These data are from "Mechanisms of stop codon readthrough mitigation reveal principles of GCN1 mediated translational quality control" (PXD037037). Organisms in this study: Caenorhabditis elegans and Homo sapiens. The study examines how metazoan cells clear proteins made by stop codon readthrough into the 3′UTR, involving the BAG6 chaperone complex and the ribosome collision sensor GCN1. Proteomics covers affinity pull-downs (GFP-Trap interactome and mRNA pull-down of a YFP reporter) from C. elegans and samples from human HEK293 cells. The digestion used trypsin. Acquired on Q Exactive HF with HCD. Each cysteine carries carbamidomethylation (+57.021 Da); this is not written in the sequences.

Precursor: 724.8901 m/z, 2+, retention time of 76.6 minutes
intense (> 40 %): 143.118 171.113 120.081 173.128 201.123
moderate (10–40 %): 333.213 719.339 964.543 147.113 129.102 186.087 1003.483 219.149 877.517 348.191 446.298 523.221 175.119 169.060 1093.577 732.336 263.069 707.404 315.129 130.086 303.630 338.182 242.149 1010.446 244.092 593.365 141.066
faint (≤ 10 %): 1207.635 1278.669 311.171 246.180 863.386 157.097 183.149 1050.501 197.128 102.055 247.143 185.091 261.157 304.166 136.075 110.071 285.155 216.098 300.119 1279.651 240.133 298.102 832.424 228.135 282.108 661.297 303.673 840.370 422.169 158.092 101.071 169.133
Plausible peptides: {"AVANESGLNFISVK": 0.99}
Measured neutral mass: 1447.766 Da
Annotated peaks: 143.118 (a2) | 171.113 (b2) | 120.081 (F immonium) | 173.128 (IS-CO internal) | 201.123 (IS internal) | 333.213 (y3) | 964.543 (y9) | 147.113 (y1) | 129.102 (y1-H2O) | 186.087 (AN internal) | 1003.483 (b10) | 877.517 (y8) | 348.191 (FIS internal) | 446.298 (y4) | 1093.577 (y10) | 707.404 (y6) | 315.129 (ANE internal) | 130.086 (y1-NH3) | 338.182 (b4-H2O) | 242.149 (b3) | 244.092 (NE internal) | 593.365 (y5) | 1207.635 (y11) | 1278.669 (y12) | 246.180 (y2) | 102.055 (E immonium) | 285.155 (VAN internal) | 216.098 (NE-CO internal) | 228.135 (LN internal) | 158.092 (AN-CO internal)